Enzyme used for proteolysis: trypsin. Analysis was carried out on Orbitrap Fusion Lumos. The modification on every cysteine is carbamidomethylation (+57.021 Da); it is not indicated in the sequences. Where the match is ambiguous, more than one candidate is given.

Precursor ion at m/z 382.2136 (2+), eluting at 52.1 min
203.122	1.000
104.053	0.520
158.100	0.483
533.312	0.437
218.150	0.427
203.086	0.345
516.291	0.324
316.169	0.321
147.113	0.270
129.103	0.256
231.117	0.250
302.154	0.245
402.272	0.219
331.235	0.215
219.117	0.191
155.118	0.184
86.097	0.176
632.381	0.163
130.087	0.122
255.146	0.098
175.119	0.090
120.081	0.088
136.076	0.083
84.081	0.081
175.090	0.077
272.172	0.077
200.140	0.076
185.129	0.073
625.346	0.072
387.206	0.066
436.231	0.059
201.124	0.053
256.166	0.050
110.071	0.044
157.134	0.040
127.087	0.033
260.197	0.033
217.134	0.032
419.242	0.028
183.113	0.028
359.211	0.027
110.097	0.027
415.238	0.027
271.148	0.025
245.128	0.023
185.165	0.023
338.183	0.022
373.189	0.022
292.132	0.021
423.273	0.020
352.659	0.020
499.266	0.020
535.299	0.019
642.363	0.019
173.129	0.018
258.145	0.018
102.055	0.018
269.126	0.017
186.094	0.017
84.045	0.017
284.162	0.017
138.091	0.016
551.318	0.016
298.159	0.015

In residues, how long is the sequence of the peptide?
It has 7 residues.

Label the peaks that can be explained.
m/z 147.113: y1+ +K
m/z 218.150: y2+ +A
m/z 331.235: y3+ +L
m/z 402.272: y4+ +A
m/z 533.312: y5+ +M
m/z 632.381: y6+ +V
m/z 231.117: b2+ +MV
m/z 129.103: y1-H2O+
m/z 130.087: y1-NH3+
m/z 200.140: y2-H2O+
m/z 201.124: y2-NH3+
m/z 516.291: y5-NH3+
m/z 203.122: a2+
m/z 157.134: AL-CO internal
m/z 175.090: MA-CO internal
m/z 185.129: AL internal
m/z 203.086: MA internal
m/z 256.166: ALA internal
m/z 302.154: VMA internal
m/z 316.169: MAL internal
m/z 387.206: MALA internal
m/z 415.238: VMAL internal
m/z 84.081: K-NH3 immonium
m/z 86.097: L/I immonium
m/z 104.053: M immonium

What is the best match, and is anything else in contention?
MVMALAK - almost certain, 99%

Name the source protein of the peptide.
Thioredoxin domain-containing protein (g.19013, A0A1B6F5V9, Cuerna arida), residues 414 to 420; the same sequence is also encoded elsewhere (other genes: 1).

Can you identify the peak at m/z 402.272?
Identity of m/z 402.272: y4+ - the last 4 residues (ALAK), charge 1+.

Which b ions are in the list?
b2.